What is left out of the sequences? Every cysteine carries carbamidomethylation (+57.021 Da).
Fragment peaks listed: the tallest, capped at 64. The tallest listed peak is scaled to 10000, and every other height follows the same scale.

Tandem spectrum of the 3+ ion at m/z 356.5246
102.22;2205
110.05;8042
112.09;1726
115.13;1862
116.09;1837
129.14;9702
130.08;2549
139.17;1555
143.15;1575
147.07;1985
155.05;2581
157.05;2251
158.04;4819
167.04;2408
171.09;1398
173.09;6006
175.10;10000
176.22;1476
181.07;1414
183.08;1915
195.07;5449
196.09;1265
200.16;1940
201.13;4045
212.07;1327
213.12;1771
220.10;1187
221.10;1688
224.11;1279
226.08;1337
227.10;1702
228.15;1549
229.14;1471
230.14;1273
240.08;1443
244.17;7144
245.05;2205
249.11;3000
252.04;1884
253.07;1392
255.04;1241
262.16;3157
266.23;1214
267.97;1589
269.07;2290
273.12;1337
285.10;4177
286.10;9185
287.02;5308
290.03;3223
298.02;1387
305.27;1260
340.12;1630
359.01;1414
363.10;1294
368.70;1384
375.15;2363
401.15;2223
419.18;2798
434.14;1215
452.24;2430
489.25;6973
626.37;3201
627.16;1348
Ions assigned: 175.10 (y1) | 262.16 (y2) | 375.15 (y3) | 489.25 (y4) | 626.37 (y5) | 290.03 (b5++) | 286.10 (a3) | 157.05 (y1-H2O or a2) | 110.05 (imm(H))
First choice: IAEQHNISR [fairly confident, 95%]
Mods: none | Monoisotopic mass: 1066.5520 Da | Explained intensity: 28% | Bonds covered: 5 of 8 | Source protein: ECA polysaccharide chain length modulation protein (wzzE, P0AG01) | Residues: 233-241 | Measured neutral mass: 1066.552 Da

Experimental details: The sample is from Escherichia coli. Cell pellets were lysed in 8 M urea by sonication, then reduced (TCEP), alkylated (iodoacetamide) and digested with trypsin. Peptides were desalted on C18 and analysed by nanoLC (M-Class, C18) on an Orbitrap Fusion Lumos. Sample conditions: material: cells. Peptides were generated by digestion with trypsin. The measurements were made on Orbitrap Fusion Lumos. Low-resolution MS/MS; allow 0.5 m/z on fragment masses.